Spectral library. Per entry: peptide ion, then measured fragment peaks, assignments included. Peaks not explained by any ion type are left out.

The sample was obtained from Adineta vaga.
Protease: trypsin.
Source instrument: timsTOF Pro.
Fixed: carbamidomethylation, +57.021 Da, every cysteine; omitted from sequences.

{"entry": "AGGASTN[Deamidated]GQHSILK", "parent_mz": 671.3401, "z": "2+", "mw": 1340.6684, "mz": [782.453,897.479,597.373,1085.559,998.525,543.282,662.338,460.313,635.823,662.826,578.807,607.313,882.372,260.197,560.229,1082.491,969.407,1067.549,1064.480,542.221,534.280,449.244], "intensity": [10000,9186,8853,7783,6816,5621,5259,5006,4862,4138,4068,3722,3584,2969,2636,2221,1968,1755,1658,1537,1467,1318], "label": ["y7+","y8+","y5+","y10+","y9+","y10++","prec-H2O++","y4+","y13++","prec-NH3++","y11++","y12++","b10+","y2+","b7+","b12+","b11+","y10-H2O+","b12-H2O+","b7-H2O+","y10-H2O++","y8++"]}
Posterior probability: 99%